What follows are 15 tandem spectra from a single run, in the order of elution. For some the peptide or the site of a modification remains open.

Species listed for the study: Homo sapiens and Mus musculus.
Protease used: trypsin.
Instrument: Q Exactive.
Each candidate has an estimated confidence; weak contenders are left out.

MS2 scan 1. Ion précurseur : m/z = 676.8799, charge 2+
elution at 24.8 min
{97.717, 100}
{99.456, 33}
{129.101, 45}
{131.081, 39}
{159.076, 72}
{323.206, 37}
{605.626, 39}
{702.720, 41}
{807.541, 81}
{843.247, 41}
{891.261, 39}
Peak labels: {"807.541": "y7", "159.076": "b2", "129.101": "y1-H2O", "131.081": "a2", "323.206": "internal PPK"}
Top hit: SAEGSNPPKPLKK (tentative, 60%)

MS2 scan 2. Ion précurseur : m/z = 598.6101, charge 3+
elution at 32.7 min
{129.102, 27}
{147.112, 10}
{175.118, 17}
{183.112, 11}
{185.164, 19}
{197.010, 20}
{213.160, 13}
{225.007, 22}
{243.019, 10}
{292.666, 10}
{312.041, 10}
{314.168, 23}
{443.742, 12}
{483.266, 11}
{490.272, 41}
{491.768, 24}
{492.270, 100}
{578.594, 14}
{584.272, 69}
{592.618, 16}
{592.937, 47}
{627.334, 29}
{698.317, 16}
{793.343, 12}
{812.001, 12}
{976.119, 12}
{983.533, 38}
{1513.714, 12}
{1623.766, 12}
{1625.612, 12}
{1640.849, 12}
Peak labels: none
Top hit: unassigned

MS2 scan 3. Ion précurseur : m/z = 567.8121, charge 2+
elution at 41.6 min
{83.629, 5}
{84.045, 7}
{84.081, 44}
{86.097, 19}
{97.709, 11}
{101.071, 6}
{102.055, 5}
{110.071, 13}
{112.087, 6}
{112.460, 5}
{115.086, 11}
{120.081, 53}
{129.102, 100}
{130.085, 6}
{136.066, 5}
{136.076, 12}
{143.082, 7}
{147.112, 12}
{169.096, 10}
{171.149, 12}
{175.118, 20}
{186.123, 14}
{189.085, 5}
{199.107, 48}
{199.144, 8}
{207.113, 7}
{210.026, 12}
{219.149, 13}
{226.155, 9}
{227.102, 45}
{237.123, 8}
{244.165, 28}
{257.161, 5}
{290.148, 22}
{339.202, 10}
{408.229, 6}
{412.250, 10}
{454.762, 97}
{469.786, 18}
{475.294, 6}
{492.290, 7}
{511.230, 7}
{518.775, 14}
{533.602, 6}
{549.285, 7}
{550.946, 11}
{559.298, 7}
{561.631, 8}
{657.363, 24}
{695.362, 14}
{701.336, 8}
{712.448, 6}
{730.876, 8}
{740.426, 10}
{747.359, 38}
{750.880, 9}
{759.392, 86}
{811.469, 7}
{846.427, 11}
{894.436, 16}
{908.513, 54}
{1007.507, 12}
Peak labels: {"147.112": "y1", "244.165": "y2", "412.250": "y4", "740.426": "y7", "811.469": "y8", "908.513": "y9", "454.762": "y9²⁺", "227.102": "b2", "129.102": "y1-H2O", "130.085": "y1-NH3", "226.155": "y2-H2O", "199.107": "a2", "559.298": "prec-NH3²⁺", "339.202": "internal PAK[Acetyl]", "84.045": "immonium E-H2O", "84.081": "immonium K-NH3", "102.055": "immonium E"}
Top hit: PEPAK[Acetyl]SAPAPK (fairly confident, 90%)
Mass error: +1.4 ppm
Cleavages seen: 6 of 10
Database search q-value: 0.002

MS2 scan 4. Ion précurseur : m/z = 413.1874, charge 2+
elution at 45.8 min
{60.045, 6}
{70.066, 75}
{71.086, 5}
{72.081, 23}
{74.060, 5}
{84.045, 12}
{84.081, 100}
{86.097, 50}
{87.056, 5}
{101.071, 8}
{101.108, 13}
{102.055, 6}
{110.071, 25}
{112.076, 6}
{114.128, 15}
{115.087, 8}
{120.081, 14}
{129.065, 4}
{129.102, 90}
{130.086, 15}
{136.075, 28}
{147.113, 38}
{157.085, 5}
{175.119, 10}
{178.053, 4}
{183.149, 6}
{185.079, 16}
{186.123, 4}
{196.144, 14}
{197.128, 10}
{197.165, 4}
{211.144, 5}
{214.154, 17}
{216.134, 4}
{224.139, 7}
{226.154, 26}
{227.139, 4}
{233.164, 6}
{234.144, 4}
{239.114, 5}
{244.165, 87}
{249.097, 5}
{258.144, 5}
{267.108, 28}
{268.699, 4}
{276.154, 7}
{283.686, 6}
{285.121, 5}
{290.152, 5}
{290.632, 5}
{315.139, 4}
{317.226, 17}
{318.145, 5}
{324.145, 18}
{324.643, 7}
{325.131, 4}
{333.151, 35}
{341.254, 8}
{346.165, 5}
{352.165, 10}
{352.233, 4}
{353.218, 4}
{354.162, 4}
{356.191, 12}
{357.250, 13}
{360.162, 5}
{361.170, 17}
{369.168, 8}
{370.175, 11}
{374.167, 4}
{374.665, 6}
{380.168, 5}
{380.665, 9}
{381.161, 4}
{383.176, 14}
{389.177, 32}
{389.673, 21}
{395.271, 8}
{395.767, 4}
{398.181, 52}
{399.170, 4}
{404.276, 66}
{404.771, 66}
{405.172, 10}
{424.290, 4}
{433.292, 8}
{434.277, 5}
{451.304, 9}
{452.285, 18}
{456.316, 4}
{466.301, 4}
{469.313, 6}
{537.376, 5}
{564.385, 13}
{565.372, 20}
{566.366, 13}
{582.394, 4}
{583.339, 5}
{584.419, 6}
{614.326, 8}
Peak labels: none
Top hit: no confident match

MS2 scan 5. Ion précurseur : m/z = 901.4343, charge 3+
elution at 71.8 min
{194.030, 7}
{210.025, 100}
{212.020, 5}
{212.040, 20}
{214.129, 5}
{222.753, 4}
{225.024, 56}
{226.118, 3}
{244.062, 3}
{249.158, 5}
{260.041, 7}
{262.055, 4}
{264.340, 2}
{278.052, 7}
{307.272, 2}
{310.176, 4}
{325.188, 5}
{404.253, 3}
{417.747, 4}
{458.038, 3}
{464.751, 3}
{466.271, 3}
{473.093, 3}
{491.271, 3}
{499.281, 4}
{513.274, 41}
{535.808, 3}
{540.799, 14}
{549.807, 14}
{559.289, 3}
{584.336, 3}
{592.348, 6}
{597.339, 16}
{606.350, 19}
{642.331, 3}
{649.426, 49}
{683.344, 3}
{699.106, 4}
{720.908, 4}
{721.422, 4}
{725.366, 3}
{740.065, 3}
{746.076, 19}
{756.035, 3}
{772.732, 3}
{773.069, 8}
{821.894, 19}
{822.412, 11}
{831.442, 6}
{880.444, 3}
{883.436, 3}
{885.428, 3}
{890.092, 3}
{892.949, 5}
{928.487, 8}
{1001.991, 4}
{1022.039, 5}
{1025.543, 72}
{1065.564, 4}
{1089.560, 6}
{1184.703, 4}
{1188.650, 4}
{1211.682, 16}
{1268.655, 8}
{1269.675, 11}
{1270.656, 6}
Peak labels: none
Top hit: unidentified

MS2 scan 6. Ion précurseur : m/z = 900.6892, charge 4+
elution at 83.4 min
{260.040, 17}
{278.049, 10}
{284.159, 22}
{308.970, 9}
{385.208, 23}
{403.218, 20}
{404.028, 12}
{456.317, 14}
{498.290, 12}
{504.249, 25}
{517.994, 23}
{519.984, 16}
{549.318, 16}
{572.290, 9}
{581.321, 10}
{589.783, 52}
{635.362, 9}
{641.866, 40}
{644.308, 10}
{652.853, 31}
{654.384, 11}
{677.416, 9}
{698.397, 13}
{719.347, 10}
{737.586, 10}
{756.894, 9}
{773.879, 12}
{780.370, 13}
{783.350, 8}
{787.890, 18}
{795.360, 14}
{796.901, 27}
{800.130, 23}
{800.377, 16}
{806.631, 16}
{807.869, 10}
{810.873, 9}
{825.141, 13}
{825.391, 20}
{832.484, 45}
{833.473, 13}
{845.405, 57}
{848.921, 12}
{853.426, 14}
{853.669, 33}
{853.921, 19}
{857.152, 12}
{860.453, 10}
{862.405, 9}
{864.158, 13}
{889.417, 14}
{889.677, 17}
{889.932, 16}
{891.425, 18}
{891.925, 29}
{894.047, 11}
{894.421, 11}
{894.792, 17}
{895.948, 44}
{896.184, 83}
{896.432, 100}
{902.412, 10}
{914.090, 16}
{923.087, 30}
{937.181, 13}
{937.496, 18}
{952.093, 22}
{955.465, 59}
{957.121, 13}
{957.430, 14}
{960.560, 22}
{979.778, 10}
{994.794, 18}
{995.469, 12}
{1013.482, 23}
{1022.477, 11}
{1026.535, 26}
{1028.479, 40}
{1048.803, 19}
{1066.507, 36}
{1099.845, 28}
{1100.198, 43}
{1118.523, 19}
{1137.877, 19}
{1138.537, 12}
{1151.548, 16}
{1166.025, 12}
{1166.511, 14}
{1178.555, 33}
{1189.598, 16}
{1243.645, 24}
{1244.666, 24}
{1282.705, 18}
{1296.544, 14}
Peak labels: none
Top hit: unidentified

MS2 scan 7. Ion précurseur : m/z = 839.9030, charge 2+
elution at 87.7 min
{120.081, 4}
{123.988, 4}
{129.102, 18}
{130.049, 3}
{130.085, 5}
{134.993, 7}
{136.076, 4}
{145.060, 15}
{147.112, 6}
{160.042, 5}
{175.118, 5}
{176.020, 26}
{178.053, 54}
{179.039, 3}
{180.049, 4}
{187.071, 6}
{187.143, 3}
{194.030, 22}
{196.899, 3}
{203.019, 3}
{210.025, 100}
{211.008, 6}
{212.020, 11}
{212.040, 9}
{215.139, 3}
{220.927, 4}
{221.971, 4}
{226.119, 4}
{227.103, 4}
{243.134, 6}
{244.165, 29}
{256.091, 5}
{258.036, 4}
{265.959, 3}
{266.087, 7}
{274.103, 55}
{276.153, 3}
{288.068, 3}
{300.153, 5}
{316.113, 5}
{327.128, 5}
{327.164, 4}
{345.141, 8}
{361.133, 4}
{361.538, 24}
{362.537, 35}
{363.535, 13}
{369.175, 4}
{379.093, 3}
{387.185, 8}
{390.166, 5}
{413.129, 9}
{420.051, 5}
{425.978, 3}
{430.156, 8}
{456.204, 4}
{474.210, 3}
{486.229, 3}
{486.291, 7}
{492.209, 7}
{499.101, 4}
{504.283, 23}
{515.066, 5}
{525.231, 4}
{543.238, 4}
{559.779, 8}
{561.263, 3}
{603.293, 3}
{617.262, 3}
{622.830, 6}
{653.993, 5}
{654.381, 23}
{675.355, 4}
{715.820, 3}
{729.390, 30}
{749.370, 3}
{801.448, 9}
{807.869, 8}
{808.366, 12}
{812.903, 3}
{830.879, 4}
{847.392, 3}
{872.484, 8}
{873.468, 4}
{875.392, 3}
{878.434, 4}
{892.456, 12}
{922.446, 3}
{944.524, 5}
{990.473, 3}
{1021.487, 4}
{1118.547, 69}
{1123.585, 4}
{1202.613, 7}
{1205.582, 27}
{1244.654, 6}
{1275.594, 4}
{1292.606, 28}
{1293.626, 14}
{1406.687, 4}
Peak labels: none
Top hit: not identified

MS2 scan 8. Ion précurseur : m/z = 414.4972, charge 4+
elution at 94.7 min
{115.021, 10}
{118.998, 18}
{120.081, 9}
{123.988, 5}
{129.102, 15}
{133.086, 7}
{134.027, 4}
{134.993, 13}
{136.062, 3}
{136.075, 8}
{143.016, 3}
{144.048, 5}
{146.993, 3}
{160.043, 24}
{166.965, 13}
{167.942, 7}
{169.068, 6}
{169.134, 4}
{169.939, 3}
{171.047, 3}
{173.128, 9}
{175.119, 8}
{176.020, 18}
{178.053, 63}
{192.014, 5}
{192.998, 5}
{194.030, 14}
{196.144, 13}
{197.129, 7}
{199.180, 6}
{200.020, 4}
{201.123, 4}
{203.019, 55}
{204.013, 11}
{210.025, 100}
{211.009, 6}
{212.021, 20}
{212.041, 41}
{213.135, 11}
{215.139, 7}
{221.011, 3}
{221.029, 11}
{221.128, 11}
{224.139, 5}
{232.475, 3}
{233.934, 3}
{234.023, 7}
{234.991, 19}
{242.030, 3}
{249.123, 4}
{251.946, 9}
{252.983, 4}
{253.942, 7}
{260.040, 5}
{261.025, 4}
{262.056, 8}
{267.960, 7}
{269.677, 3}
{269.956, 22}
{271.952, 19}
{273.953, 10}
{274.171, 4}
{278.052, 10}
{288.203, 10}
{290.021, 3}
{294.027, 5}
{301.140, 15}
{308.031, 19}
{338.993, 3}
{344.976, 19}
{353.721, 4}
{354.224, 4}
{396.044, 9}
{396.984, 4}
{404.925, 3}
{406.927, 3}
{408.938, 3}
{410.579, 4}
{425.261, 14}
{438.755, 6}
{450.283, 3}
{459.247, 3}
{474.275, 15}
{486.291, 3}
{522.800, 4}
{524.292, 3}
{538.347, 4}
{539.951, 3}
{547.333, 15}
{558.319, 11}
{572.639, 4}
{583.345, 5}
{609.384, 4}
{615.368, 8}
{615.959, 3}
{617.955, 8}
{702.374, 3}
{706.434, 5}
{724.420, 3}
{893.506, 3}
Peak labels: none
Top hit: unidentified

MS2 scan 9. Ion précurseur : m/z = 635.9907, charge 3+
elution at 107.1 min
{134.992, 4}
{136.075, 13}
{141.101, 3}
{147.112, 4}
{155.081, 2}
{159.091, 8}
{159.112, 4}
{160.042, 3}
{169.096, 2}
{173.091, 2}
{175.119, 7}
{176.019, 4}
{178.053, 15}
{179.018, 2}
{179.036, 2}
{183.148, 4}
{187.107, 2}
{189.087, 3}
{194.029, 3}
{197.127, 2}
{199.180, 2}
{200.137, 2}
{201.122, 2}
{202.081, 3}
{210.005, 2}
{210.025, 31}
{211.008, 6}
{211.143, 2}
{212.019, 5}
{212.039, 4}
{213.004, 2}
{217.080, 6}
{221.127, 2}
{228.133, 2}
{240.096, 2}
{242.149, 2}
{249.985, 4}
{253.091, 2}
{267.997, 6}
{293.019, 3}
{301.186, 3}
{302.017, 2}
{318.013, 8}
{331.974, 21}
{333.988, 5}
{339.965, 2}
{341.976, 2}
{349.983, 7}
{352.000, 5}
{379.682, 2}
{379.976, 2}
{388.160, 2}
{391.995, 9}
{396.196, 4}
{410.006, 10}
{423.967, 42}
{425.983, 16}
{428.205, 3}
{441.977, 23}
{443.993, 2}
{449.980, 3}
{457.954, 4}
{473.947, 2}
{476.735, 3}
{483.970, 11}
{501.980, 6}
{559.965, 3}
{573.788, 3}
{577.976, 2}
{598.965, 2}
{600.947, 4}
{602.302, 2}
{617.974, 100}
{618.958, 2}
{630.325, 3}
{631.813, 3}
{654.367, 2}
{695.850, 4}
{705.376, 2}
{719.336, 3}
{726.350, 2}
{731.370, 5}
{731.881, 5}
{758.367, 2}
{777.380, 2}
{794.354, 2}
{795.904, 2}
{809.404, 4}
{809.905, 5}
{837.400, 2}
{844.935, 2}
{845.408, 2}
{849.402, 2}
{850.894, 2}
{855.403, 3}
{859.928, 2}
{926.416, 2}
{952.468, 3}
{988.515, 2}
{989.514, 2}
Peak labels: none
Top hit: no confident match

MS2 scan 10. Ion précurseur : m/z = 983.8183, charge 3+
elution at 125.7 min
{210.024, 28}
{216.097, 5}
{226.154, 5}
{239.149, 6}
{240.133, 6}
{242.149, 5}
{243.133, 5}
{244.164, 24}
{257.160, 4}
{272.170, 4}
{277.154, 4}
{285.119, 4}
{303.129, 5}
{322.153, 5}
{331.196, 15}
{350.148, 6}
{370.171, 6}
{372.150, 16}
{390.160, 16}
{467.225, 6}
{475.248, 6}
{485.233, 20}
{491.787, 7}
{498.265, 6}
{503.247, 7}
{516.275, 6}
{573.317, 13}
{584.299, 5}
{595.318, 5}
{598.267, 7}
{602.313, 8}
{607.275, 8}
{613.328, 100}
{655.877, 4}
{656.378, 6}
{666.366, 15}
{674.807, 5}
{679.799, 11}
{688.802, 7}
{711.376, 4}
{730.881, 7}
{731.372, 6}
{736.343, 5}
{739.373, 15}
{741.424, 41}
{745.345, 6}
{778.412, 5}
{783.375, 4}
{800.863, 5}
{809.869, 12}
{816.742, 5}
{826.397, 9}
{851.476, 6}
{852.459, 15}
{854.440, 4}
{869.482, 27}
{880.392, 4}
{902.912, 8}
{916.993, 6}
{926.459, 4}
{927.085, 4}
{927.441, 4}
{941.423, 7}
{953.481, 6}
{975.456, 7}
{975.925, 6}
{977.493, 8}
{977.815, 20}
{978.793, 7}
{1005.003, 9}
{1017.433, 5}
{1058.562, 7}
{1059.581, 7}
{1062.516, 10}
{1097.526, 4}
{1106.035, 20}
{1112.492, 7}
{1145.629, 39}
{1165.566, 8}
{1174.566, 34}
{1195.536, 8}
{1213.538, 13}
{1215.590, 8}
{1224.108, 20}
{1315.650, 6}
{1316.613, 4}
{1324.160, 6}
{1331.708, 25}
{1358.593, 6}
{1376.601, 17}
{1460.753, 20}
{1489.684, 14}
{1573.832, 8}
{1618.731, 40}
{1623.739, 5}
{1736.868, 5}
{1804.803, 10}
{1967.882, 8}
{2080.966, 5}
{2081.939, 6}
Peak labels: {"244.164": "y2", "331.196": "y3", "516.275": "y5", "613.328": "y6", "741.424": "y7", "869.482": "y8", "491.787": "y9²⁺", "1145.629": "y10", "573.317": "y10²⁺", "1331.708": "y11", "666.366": "y11²⁺", "1460.753": "y12", "730.881": "y12²⁺", "1573.832": "y13", "1005.003": "y17²⁺", "303.129": "b3", "390.160": "b4", "503.247": "b5", "602.313": "b6", "739.373": "b7", "826.397": "b8", "226.154": "y2-H2O", "498.265": "y5-H2O", "595.318": "y6-H2O", "851.476": "y8-H2O", "852.459": "y8-NH3", "778.412": "y13-H2O²⁺", "1165.566": "y20-NH3²⁺", "285.119": "b3-H2O", "372.150": "b4-H2O", "485.233": "b5-H2O", "584.299": "b6-H2O", "1195.536": "b12-NH3", "598.267": "b12-NH3²⁺", "1358.593": "b13-NH3", "679.799": "b13-NH3²⁺", "736.343": "b14-NH3²⁺", "800.863": "b15-NH3²⁺", "475.248": "a5", "711.376": "a7", "977.493": "prec-H2O³⁺", "977.815": "prec-NH3³⁺", "216.097": "internal SQ", "242.149": "internal LQ", "243.133": "internal LE", "257.160": "internal QK", "277.154": "internal YL", "322.153": "internal WY-CO", "350.148": "internal WY", "370.171": "internal PGQS", "467.225": "internal PGQSP"}
Top hit: SSQSIVHSNGNTYLEWYLQKPGQSPK via the M+1 peak (fairly confident, 90%)
Cleavages seen: 18 of 25

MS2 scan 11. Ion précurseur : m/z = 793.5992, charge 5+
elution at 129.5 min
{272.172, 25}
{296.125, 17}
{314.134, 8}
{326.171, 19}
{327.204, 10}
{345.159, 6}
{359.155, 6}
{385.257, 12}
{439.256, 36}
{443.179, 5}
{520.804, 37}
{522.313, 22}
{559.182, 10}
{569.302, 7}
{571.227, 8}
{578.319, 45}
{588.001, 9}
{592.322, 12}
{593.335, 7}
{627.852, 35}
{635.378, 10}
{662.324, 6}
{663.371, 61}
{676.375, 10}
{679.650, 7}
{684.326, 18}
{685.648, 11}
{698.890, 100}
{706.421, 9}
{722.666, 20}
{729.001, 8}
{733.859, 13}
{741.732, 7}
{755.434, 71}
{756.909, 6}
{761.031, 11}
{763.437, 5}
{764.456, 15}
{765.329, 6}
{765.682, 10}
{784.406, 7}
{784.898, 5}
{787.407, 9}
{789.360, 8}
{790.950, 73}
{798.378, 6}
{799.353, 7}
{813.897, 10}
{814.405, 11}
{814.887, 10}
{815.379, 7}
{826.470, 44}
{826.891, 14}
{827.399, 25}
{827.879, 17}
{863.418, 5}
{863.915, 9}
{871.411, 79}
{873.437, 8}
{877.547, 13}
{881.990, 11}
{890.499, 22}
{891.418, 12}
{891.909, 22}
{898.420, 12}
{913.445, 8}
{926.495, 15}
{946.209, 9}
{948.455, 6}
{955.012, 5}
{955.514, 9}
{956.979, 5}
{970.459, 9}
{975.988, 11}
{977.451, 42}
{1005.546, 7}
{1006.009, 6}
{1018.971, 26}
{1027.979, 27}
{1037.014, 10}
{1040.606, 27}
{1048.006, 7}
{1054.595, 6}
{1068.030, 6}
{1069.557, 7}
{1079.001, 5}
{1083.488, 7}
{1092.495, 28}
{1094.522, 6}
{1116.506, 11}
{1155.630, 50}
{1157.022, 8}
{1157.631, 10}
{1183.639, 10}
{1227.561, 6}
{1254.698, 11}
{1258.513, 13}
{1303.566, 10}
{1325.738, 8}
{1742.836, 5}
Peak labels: none
Top hit: unknown

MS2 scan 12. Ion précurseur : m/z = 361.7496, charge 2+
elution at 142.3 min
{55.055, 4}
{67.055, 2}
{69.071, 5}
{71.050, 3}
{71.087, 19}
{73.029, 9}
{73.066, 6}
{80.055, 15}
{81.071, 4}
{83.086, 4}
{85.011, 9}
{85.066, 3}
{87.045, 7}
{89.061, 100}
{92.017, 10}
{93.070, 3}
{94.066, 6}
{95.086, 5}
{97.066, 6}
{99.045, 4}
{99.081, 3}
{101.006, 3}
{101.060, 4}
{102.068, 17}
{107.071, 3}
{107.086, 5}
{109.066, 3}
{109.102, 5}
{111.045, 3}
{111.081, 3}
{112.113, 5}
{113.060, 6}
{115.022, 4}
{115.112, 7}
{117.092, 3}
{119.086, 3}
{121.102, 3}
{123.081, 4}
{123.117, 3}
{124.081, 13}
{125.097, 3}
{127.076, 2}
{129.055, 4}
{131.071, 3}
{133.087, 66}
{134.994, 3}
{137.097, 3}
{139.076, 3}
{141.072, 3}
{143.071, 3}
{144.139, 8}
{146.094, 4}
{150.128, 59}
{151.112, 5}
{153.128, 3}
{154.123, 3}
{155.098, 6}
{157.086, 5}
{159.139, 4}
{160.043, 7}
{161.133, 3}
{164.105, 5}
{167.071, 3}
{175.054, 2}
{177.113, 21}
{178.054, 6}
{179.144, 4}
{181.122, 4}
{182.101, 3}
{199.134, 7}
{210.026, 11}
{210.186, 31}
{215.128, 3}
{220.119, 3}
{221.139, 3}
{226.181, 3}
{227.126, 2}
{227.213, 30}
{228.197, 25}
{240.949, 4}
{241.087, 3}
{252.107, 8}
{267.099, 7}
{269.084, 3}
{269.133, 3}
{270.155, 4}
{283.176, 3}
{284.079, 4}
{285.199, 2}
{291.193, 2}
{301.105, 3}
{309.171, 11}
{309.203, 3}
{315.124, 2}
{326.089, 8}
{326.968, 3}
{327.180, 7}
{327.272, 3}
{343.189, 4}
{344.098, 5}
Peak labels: none
Top hit: no peptide assigned

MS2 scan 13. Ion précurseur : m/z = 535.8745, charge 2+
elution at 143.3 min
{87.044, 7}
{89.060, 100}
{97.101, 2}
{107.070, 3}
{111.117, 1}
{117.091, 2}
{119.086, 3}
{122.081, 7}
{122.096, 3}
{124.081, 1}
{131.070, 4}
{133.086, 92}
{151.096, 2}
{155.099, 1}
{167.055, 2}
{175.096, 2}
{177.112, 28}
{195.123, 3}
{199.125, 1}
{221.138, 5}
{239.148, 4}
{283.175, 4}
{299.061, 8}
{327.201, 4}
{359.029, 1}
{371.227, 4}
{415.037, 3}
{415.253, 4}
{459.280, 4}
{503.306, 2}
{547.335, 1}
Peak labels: none
Top hit: none found

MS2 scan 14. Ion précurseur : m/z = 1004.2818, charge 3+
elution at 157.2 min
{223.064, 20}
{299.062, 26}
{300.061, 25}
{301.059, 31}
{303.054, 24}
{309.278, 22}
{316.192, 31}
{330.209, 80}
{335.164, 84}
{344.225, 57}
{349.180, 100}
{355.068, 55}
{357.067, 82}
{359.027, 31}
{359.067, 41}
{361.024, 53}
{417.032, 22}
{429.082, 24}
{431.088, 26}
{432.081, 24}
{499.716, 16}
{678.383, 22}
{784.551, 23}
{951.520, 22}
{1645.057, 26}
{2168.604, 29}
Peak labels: none
Top hit: not identified

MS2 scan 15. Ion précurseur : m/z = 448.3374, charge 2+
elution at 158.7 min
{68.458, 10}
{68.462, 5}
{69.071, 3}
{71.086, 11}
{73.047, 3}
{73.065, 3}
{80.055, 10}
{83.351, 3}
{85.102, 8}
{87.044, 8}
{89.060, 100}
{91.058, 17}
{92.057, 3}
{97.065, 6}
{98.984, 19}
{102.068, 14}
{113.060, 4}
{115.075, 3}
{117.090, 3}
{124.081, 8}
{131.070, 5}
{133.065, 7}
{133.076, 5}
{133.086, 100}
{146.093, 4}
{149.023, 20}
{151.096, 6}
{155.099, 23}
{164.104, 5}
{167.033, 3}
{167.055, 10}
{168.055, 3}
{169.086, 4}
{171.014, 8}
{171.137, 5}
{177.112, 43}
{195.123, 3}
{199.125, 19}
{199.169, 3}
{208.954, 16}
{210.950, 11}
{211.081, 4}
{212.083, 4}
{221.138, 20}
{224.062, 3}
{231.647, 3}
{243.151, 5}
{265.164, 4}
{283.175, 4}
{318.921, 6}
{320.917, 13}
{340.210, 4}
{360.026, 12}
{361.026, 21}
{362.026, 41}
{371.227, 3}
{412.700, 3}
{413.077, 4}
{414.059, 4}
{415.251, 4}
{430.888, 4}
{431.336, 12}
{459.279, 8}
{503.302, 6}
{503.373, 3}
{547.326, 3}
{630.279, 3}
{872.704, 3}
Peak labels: none
Top hit: unidentified